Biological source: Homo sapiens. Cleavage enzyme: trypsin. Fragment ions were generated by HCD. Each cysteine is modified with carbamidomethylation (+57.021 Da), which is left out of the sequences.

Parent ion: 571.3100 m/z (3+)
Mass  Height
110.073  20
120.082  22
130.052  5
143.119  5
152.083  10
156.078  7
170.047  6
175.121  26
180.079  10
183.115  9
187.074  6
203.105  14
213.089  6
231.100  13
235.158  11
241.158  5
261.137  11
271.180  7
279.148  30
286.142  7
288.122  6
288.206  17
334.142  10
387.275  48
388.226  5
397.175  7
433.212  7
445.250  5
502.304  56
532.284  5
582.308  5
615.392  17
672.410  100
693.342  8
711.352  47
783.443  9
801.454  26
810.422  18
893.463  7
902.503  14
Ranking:
1. [Acetyl]-HVVFGEVTEGLDVLR (99%)
Chemical formula: C77H122N20O24 | Theoretical neutral mass: 1710.8941 Da | Backbone bonds with an ion: 12 of 14 | Source protein: Peptidyl-prolyl cis-trans isomerase E (PPIE, Q9UNP9) | Residues: 262-276
Ions assigned: [(110.073, "imm(H)"), (120.082, "imm(F)"), (152.083, "a1"), (175.121, "y1"), (180.079, "b1"), (187.074, "internal GE"), (203.105, "internal TE-CO"), (213.089, "internal TE-H2O"), (231.100, "internal TE"), (261.137, "b2-H2O"), (271.180, "y2-NH3"), (279.148, "b2"), (286.142, "internal GEV"), (288.122, "internal TEG"), (288.206, "y2"), (334.142, "internal FGE"), (387.275, "y3"), (433.212, "internal VFGE"), (502.304, "y4"), (582.308, "b5"), (615.392, "y5"), (672.410, "y6"), (693.342, "b6-H2O"), (711.352, "b6"), (783.443, "y7-H2O"), (801.454, "y7"), (810.422, "b7"), (893.463, "b8-H2O"), (902.503, "y8")]